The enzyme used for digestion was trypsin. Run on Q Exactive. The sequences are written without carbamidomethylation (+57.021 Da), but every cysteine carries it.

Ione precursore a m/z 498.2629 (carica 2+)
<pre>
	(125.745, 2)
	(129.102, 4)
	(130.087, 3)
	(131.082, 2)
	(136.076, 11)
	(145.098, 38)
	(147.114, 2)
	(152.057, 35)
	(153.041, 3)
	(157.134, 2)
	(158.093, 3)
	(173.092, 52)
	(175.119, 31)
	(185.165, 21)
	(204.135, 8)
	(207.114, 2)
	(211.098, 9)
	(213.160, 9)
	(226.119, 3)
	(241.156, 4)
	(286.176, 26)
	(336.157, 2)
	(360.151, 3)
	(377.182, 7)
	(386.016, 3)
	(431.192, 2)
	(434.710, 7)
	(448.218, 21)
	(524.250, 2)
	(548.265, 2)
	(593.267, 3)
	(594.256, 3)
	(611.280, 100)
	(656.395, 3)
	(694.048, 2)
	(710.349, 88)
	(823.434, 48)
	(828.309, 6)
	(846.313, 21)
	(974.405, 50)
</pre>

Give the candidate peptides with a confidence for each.
TAIVYASDR
Confidence: 0.99

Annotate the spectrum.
{"Y immonium": 136.076, "a2": 145.098, "y1-NH3": 158.093, "b2": 173.092, "y1": 175.119, "internal IV-CO": 185.165, "internal IV": 213.160, "b3": 286.176, "y3-NH3": 360.151, "y3": 377.182, "y4-NH3": 431.192, "y4": 448.218, "y5-H2O": 593.267, "y5-NH3": 594.256, "y5": 611.280, "y6": 710.349, "y7": 823.434}